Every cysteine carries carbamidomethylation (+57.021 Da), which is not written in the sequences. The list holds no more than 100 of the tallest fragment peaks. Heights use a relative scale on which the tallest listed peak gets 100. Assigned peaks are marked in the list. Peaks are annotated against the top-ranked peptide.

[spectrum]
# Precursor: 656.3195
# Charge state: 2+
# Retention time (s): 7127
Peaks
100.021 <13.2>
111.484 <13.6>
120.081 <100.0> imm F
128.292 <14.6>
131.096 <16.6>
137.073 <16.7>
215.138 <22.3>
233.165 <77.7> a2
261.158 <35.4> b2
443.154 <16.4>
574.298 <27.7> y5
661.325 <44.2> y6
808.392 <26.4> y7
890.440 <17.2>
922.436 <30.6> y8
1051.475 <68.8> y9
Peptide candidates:
#1 FLENFSGDQVR (99%)
Mods: none; Chemical formula: C58H86N16O19; Error: -0.8 ppm; Explained intensity: 76%; Backbone bonds with an ion: 5 of 10; From protein: Aldehyde dehydrogenase domain-containing protein (LOC112282856, A9S190); Location: 178-188; Species: Physcomitrium patens; Observed mass: 1310.624 Da

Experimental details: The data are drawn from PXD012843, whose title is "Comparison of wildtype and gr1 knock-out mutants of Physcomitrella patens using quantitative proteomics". The analysed material came from Physcomitrium patens. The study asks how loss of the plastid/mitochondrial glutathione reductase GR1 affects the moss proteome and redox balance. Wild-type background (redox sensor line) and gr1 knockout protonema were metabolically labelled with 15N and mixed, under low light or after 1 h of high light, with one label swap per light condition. Sample conditions: material: protonema; treatment: low light; mixed genotypes: wild type background (plastid roGFP2 sensor line) and gr1 knockout. Protease for the digest: trypsin. Acquisition: HCD on Q Exactive.